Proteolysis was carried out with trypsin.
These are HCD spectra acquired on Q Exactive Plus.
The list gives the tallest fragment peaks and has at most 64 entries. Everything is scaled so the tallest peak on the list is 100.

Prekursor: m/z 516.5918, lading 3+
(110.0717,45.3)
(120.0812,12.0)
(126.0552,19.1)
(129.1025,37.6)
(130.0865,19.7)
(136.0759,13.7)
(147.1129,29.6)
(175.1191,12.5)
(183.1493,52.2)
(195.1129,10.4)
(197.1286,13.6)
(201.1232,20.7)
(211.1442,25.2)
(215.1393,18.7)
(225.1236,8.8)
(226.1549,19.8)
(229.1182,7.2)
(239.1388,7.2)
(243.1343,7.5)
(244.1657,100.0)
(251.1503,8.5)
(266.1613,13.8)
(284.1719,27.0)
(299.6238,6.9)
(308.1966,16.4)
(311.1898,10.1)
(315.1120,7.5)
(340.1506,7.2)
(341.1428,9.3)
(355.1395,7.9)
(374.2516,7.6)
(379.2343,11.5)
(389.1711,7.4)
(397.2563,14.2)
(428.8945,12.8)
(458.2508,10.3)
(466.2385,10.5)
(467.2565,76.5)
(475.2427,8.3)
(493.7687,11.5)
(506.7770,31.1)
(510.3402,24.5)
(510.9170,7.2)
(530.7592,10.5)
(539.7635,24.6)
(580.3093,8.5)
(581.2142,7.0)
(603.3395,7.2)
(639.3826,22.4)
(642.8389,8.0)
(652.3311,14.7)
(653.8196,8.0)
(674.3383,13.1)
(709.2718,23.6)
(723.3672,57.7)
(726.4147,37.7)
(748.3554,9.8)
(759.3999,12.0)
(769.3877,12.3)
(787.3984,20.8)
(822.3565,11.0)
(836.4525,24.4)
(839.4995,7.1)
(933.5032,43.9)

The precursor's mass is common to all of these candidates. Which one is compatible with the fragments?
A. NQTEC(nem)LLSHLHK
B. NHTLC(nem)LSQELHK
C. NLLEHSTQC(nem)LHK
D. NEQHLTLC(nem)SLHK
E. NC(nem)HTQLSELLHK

The answer is E, NC(nem)HTQLSELLHK. b and y ion matches: 3 for A, 4 for B, 4 for C, 3 for D and 12 for E.

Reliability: 0.99
Explained peaks: 110.0717 H immonium, 129.1025 y1-H2O, 130.0865 y1-NH3, 147.1129 y1, 266.1613 y2-H2O, 284.1719 y2, 311.1898 y5-H2O²⁺, 315.1120 a2, 355.1395 b5²⁺, 397.2563 y3, 510.3402 y4, 510.9170 prec-NH3³⁺, 581.2142 b4, 603.3395 y10²⁺, 639.3826 y5, 709.2718 b5, 726.4147 y6, 822.3565 b6, 839.4995 y7